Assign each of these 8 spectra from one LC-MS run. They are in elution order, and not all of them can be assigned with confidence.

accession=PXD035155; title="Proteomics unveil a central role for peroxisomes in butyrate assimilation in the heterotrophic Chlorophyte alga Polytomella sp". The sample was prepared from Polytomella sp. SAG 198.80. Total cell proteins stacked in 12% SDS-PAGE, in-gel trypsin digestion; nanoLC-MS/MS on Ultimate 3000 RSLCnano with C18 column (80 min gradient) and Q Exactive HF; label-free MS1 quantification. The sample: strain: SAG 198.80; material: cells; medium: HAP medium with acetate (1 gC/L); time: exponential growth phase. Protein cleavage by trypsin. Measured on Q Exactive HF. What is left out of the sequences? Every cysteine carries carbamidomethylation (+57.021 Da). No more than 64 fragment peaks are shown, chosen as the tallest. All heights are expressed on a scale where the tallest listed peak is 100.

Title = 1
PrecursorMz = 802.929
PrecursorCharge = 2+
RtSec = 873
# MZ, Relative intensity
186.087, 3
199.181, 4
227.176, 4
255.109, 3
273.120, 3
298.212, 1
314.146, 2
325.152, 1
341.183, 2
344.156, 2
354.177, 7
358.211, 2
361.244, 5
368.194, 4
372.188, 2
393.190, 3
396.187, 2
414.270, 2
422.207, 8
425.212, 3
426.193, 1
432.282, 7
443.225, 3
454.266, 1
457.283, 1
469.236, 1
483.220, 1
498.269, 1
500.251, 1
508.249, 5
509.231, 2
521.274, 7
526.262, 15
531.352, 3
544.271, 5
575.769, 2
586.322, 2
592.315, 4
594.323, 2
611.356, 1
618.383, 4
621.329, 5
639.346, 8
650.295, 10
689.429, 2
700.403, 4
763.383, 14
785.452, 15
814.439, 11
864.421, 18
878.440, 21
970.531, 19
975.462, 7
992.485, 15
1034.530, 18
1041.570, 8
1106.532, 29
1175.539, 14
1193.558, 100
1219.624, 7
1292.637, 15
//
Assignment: LIASNAGVNGSVVM[+15.9949]QK isolated at M+1
Certainty: good, 90%
Order not shown by the fragments: S4-A6, G7-V8, N9-V12, M14-K16
Peak annotations: y3 (422.21), y4 (521.27), y8 (878.44), y10 (1034.53), b2 (227.18), b3 (298.21), y3-64 (358.21), y7-64 (700.40), y8-64 (814.44), y10-64 (970.53), y11-64 (1041.57), a2 (199.18)

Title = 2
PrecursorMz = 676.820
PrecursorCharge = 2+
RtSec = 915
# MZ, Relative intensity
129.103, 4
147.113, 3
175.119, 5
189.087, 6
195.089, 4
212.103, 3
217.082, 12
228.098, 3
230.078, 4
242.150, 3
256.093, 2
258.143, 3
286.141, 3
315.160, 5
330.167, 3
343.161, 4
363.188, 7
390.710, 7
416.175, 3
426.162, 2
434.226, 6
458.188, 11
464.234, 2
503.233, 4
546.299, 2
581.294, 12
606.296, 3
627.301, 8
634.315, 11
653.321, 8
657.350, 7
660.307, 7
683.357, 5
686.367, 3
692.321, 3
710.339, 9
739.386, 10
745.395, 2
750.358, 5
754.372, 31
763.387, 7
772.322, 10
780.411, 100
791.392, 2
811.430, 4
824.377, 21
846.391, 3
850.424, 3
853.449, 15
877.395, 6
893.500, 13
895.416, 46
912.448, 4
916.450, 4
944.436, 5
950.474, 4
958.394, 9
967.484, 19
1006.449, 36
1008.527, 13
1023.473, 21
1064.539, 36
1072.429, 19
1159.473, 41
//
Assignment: DGNPNVTFETTR isolated at M+2
Certainty: good, 95%
Order not shown by the fragments: D1-N3, F8-T11
Peak annotations: y1 (175.12), y5 (653.32), y6 (754.37), y7 (853.45), y8 (967.48), y9 (1064.54)

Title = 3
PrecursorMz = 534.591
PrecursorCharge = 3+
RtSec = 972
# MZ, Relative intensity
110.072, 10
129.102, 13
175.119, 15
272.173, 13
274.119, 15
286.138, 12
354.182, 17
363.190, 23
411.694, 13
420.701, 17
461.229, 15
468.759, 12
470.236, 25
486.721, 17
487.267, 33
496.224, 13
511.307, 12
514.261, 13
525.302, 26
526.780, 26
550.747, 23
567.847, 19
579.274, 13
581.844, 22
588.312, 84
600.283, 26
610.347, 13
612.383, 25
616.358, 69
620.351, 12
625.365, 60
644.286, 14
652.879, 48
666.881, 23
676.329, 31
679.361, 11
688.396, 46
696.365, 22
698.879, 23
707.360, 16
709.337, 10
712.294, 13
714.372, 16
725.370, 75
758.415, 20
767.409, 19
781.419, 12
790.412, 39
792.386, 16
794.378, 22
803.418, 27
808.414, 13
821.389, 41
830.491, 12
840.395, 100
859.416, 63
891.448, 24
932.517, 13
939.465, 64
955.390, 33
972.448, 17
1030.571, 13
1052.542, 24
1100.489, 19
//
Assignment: QM[+15.9949]SWLVDHTTNPR isolated at M+1
Certainty: fair, 75%
Alternatives: QMSW[+15.9949]LVDHTTNPR isolated at M+1 (speculative, 25%)
The doubt is over which residue is modified.
Peak annotations for the first candidate: y1 (175.12), y2 (272.17), y4 (487.27), y5 (588.31), y6 (725.37), y6^2 (363.19), y7 (840.40), y7^2 (420.70), y8 (939.47), y8^2 (470.24), y9 (1052.54), y9^2 (526.78), y6-18 (707.36), y6-18^2 (354.18), y7-18^2 (411.69), y8-18^2 (461.23), b5-18 (644.29), imm H (110.07)

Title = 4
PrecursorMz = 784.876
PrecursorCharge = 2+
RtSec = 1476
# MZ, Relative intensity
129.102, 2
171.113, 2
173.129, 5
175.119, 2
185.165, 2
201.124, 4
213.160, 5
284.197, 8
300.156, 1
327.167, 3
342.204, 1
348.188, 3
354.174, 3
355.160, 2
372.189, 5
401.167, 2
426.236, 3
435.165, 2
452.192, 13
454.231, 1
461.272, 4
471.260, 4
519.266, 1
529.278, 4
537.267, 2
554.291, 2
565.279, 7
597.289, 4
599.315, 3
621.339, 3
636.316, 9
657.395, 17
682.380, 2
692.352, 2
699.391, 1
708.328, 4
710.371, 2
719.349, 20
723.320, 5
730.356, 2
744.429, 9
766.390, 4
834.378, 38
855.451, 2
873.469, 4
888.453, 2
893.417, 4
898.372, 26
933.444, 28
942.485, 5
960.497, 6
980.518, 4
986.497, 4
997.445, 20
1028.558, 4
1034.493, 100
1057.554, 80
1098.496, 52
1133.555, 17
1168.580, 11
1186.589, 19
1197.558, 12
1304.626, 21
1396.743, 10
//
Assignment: SLGNVTVDM[+15.9949]AIGGM[+31.9898]R
Certainty: good, 85%
Order not shown by the fragments: S1-L2, G3-N4, D8-M9, G12-M14
Peak annotations: y1 (175.12), y4 (452.19), y5 (565.28), y6 (636.32), y8 (898.37), y9 (997.45), y10 (1098.50), y11 (1197.56), b2 (201.12), b4 (372.19), b5 (471.26), b9 (933.44), y4-17 (435.17), y7-64 (719.35), y8-64 (834.38), y10-64 (1034.49), y13-64 (1304.63), b4-18 (354.17), b4-17 (355.16), b5-17 (454.23), b6-18 (554.29), a2 (173.13)

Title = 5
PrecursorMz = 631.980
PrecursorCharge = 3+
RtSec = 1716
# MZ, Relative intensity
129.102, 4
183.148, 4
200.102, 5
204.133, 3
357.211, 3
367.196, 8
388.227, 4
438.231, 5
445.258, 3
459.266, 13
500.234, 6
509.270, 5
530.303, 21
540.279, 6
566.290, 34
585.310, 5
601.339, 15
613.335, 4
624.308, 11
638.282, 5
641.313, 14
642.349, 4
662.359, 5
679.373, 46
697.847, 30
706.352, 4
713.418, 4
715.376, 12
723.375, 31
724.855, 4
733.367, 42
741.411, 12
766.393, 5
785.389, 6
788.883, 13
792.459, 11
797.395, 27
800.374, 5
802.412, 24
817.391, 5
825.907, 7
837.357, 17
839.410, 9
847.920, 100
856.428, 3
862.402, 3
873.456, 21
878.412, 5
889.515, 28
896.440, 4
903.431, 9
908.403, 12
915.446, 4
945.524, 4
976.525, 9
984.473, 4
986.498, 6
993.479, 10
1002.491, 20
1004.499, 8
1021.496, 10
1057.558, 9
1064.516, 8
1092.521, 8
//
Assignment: AQTQALSDALASNAAAAAAR plus a sodium ion in place of a proton (+21.982 Da), site not determined
Certainty: good, 90%
Peak annotations: y4 (388.23), y5 (459.27), y6 (530.30), y7 (601.34), y8 (715.38), y9 (802.41), y10 (873.46), y12 (1057.56), y14^2 (641.31), y15^2 (697.85), y16^2 (733.37), y17^2 (797.40), y18^2 (847.92), b2 (200.10), b6 (613.34), b8 (837.36), b9 (908.40), b10 (1021.50), b11 (1092.52), y9-17 (785.39), y10-17 (856.43), y16-17^2 (724.86), y17-17^2 (788.88), y18-17^2 (839.41), y19-17^2 (903.43)

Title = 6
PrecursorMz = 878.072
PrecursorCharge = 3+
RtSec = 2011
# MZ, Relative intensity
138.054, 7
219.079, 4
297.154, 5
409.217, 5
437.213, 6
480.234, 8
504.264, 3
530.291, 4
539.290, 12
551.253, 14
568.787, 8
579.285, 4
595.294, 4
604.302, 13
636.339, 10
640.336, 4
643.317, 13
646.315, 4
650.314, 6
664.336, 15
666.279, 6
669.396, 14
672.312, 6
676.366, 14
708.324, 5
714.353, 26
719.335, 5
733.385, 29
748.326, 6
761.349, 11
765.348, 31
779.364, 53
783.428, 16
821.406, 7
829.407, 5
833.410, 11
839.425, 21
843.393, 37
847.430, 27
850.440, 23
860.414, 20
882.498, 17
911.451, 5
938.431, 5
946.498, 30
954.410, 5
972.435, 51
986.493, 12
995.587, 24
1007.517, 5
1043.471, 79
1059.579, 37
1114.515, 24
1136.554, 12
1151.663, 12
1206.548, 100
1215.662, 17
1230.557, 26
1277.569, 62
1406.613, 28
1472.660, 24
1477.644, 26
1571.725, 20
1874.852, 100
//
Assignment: AM[+15.9949]PAQGGKPATQAEAYAEEAYAFSR isolated at M+1
Certainty: good, 90%
Order not shown by the fragments: A1-M2, P3-K8, P9-Q12, A15-Y16, Y21-A22, F23-R25
Peak annotations: y3 (409.22), y5 (643.32), y6 (714.35), y7 (843.39), y8 (972.44), y9 (1043.47), y11 (1277.57), y12 (1406.61), y13 (1477.64), y17 (1874.85), b2 (219.08), y21-17^2 (1114.52), b12-18 (1136.55), int(PAQ) (297.15), int(PAQGGK) (539.29)

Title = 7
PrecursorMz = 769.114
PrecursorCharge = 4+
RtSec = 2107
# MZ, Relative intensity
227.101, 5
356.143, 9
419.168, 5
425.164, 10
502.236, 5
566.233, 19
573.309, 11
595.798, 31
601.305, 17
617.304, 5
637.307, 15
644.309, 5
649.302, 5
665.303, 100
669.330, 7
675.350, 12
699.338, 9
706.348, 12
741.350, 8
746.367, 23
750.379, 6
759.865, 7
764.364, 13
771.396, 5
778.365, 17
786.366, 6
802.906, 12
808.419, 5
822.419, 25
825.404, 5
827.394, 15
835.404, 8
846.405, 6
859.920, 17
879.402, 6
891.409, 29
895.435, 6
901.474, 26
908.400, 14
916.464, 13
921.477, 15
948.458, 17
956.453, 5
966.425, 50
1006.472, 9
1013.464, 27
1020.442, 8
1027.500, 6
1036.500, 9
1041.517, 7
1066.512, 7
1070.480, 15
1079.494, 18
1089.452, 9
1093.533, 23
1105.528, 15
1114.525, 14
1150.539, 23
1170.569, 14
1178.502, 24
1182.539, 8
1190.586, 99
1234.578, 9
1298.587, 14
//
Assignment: RM[+15.9949]DFVPEESALNLSAVEVDKDTM[+31.9898]AMVK
Certainty: speculative, 20%
Alternatives: RM[+15.9949]DFVPEESALNLSAVEVDKDTMAM[+31.9898]VK (speculative, 20%)
The doubt is over which residue is modified.
Peak annotations for the first candidate: y9 (1070.48), y11 (1298.59), y12^2 (699.34), y14^2 (778.37), y17^2 (948.46), y19^2 (1027.50), b3 (419.17), b4 (566.23), b5 (665.30), b7 (891.41), b8 (1020.44), b10 (1178.50), b13^2 (759.87), b4-64 (502.24), b5-64 (601.31), b7-64 (827.39), b9-18 (1089.45), a5 (637.31), int(PEE) (356.14)

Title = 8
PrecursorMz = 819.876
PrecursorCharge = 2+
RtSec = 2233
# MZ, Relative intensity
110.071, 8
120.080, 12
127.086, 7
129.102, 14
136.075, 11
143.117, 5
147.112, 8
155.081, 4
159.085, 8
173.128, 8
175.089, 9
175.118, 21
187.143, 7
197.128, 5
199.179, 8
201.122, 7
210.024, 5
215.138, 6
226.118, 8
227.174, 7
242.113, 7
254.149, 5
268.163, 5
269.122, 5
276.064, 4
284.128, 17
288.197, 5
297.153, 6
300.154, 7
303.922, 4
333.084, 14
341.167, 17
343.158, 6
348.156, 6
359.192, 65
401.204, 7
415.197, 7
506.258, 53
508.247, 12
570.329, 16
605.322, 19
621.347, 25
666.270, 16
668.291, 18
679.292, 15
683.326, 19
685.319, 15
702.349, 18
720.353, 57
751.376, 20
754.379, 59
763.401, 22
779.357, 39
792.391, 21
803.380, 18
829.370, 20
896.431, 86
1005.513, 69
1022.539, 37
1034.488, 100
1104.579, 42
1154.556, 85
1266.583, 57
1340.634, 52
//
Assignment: AMGCDVTAIDVFPDK
Certainty: firm, 99%
Order not shown by the fragments: A1-D5, T7-I9, P13-D14
Peak annotations: y1 (147.11), y3 (359.19), y4 (506.26), y5 (605.32), y6 (720.35), y9 (1005.51), y10 (1104.58), y1-18 (129.10), y6-18 (702.35), a2 (175.09), int(AID) (300.15), int(GCD) (333.08), int(TAID) (401.20), imm F (120.08)